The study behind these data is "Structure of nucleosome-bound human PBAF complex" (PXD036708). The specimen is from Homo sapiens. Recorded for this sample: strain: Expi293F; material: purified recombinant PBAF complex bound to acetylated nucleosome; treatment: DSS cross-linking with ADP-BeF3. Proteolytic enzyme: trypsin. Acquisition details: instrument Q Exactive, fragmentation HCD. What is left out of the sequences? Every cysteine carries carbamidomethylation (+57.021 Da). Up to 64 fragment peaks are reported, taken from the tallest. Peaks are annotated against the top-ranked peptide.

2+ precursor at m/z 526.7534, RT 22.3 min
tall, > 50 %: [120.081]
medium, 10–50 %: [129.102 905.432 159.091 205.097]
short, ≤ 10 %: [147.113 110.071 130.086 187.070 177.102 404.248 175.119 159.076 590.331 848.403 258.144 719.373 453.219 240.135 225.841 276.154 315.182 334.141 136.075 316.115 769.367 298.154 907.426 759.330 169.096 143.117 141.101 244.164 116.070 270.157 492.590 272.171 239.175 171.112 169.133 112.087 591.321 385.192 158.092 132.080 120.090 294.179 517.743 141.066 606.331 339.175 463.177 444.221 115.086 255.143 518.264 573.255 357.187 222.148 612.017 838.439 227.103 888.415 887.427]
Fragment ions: 120.08 is immonium F, 129.10 is y1-H2O, 905.43 is y7, 159.09 is immonium W, 205.10 is b2, 147.11 is y1, 130.09 is y1-NH3, 187.07 is internal GE, 177.10 is a2, 404.25 is y3, 159.08 is internal GE-CO, 590.33 is y4, 848.40 is y6, 258.14 is y2-H2O, 719.37 is y5, 453.22 is y7++, 276.15 is y2, 315.18 is internal WK, 334.14 is b3, 316.12 is internal GEE, 517.74 is precursor-H2O++, 463.18 is b4, 444.22 is y7-H2O++, 888.42 is y7-NH3, 887.43 is y7-H2O
Matches:
* FGEEWKEK [high]
Calculated monoisotopic mass: 1051.4975 Da
Explained intensity: 73%
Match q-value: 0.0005
Protein: AT-rich interactive domain-containing protein 2 (ARID2, Q68CP9)
Location: 221-228
Protein's organism: Homo sapiens
Precursor neutral mass: 1051.492 Da
Cleavage: one end was not made by the enzyme
Stretches of unproven order: none